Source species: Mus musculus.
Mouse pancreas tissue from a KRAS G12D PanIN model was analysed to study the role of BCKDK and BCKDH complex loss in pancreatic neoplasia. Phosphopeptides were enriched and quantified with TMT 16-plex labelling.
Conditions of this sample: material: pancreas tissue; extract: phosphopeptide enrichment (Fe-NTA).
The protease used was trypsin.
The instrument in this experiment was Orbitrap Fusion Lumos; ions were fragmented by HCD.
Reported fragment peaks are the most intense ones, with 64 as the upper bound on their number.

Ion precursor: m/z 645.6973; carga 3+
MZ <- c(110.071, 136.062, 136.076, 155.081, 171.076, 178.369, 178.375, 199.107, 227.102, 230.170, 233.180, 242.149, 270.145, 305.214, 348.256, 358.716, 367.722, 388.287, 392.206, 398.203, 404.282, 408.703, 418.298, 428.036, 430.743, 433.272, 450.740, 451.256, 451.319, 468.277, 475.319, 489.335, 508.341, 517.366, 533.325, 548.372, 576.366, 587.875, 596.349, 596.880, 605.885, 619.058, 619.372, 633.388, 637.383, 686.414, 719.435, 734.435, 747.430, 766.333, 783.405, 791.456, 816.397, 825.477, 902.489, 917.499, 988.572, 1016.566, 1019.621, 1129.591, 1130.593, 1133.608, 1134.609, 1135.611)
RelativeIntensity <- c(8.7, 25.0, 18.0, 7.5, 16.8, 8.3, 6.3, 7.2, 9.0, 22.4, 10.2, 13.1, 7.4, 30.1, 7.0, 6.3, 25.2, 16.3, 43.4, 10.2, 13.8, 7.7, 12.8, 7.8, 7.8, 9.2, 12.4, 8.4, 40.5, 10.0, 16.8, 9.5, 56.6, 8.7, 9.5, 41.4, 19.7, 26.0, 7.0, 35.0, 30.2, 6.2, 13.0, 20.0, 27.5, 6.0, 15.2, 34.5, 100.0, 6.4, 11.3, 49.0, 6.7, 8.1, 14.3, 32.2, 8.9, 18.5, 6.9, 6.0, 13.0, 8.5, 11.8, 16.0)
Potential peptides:
* [+304.2071]-GLTGNP[+15.9949]GVQGPEGK[+304.2071]	0.75
Matched peaks:
ion	m/z
internal GP	155.081
internal P[+15.9949]G	171.076
internal PE-CO	199.107
internal PE	227.102
internal P[+15.9949]GV	270.145
intact tag	305.214
y(4)-H2O(2+)	358.716
y(4)(2+)	367.722
internal P[+15.9949]GVQ	398.203
y(6)-H2O(2+)	451.256
y(1)	451.319
b(2)	475.319
y(2)	508.341
a(3)	548.372
b(3)	576.366
y(3)-H2O	619.372
b(4)	633.388
y(3)	637.383
a(5)	719.435
y(4)	734.435
b(5)	747.430
y(5)	791.456
y(6)-NH3	902.489
b(7)	917.499
a(8)	988.572
b(8)	1016.566